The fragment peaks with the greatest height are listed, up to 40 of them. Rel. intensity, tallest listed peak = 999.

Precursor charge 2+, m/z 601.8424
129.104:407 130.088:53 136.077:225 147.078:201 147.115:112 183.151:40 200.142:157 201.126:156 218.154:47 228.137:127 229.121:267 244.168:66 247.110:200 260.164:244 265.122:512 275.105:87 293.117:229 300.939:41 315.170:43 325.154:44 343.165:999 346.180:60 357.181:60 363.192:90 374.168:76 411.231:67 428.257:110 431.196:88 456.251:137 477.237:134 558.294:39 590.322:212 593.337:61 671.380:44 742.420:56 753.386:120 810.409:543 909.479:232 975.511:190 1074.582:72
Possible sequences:
1. KVTDLAEEVAK	90%
Molecular formula: C52H91N13O19; Mass error: +12.3 ppm; Matched intensity: 17%; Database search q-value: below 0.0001
Labelled peaks:
129.104 407 y1-H2O+
130.088 53 y1-NH3+
136.077 225 ?
147.078 201 ?
147.115 112 y1+
183.151 40 ?
200.142 157 ?
201.126 156 y2-NH3+
218.154 47 y2+
228.137 127 ?
229.121 267 ?
244.168 66 ?
247.110 200 ?
260.164 244 ?
265.122 512 ?
275.105 87 ?
293.117 229 ?
300.939 41 ?
315.170 43 ?
325.154 44 ?
343.165 999 ?
346.180 60 ?
357.181 60 ?
363.192 90 ?
374.168 76 ?
411.231 67 ?
428.257 110 y4-H2O+
431.196 88 ?
456.251 137 ?
477.237 134 ?
558.294 39 ?
590.322 212 ?
593.337 61 ?
671.380 44 ?
742.420 56 ?
753.386 120 ?
810.409 543 ?
909.479 232 ?
975.511 190 y9+
1074.582 72 y10+

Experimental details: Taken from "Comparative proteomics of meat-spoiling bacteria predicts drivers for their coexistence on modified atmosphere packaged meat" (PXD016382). Experimental condition: material: bacterial cells; medium: meat simulation medium; time: exponential growth phase. enzyme=trypsin. MS instrument: Q Exactive HF-X | fragmentation: HCD.